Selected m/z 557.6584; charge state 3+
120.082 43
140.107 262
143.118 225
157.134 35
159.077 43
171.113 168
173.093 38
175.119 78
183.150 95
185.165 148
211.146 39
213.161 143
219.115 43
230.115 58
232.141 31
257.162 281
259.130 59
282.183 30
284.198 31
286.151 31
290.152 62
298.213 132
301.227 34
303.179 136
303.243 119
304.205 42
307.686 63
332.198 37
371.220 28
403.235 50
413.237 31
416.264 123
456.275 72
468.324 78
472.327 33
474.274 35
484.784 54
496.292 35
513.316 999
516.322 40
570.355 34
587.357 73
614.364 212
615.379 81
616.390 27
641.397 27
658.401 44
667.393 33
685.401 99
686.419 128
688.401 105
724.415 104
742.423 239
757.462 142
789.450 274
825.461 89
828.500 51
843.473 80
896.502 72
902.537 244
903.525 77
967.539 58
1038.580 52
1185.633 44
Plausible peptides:
1. AVLK(+56.03)FAAATGATPIAGR (prob. 90%)
Modifications: propionylation on K4
Molecular formula: C76H127N21O21
Theoretical neutral mass: 1669.9515 Da
Intensity explained: 76%
Bond coverage: 14 of 16
Measured neutral mass: 1669.953 Da
Residues the ladder does not order: A1-V2, F5-A6
What each peak is: [(120.08, "immonium F"), (143.12, "a(2)+"), (159.08, "int(TG)"), (171.11, "b(2)+"), (173.09, "int(AT)"), (175.12, "y(1)+"), (183.15, "int(PI-CO)"), (185.17, "int(VL-CO)"), (211.15, "int(PI)"), (213.16, "int(VL)"), (219.12, "int(FA)"), (230.12, "int(ATG)"), (232.14, "y(2)+"), (257.16, "y(5)++"), (282.18, "int(PIA)"), (284.20, "b(3)+"), (286.15, "y(3)-NH3+"), (290.15, "int(FAA)"), (298.21, "int(LK(+56.03))"), (303.18, "y(3)+"), (304.21, "int(K(+56.03)F-CO)"), (307.69, "y(6)++"), (332.20, "int(K(+56.03)F)"), (403.24, "int(K(+56.03)FA)"), (413.24, "y(9)-H2O++"), (416.26, "y(4)+"), (456.28, "b(9)-H2O++"), (468.32, "b(4)+"), (474.27, "int(K(+56.03)FAA)"), (484.78, "b(10)-H2O++"), (496.29, "y(5)-NH3+"), (513.32, "y(5)+"), (516.32, "int(LK(+56.03)FA)"), (614.36, "y(6)+"), (667.39, "y(7)-H2O+"), (685.40, "y(7)+"), (686.42, "b(6)+"), (724.42, "y(8)-H2O+"), (742.42, "y(8)+"), (757.46, "b(7)+"), (825.46, "y(9)-H2O+"), (828.50, "b(8)+"), (843.47, "y(9)+"), (896.50, "y(10)-H2O+"), (967.54, "y(11)-H2O+"), (1038.58, "y(12)-H2O+"), (1185.63, "y(13)-H2O+")]

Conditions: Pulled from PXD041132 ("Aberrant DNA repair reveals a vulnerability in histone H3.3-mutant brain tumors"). The sample analysed here came from Homo sapiens. Conditions of this sample: run type: blank. For digestion, trypsin was used. Measured on Q Exactive HF (HCD).